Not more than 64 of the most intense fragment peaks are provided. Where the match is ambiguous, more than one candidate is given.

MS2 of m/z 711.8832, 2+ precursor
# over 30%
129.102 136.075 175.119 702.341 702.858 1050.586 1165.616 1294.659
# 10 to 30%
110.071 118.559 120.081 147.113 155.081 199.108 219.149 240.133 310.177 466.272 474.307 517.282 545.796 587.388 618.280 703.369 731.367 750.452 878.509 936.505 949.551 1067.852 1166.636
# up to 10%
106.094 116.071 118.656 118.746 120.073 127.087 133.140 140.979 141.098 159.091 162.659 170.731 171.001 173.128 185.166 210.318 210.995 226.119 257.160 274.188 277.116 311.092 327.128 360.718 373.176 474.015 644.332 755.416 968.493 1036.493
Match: KEDTAQYLSLVR
Estimated confidence: 0.99
PTMs: none; Chemical formula: C62H103N17O21; Calculated mass: 1421.7514 Da; Matched intensity: 44%; Cleavages seen: 11 of 11; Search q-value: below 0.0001; Observed mass: 1421.752 Da; Order taken from the database: none
Fragment annotation:
136.075,immonium Y
175.119,y1
240.133,b2-H2O
257.160,y2-NH3
274.188,y2
373.176,b3
466.272,y8-H2O(2+)
474.307,y4
517.282,y9-NH3(2+)
587.388,y5
703.369,precursor-NH3(2+)
750.452,y6
878.509,y7
949.551,y8
1036.493,b9
1050.586,y9
1165.616,y10
1294.659,y11

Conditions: The sample was sourced from Marchantia polymorpha. Sample conditions: run type: fraction series; material: thallus with rhizoids; pooled conditions: Tak-1, Tak-2, Mpfer-1, Mpmri-1; extract: strong cation exchange fractionation; fraction: SCX fraction 8. Digest: trypsin. The measurements used Q Exactive Plus as the mass spectrometer and HCD for fragmentation.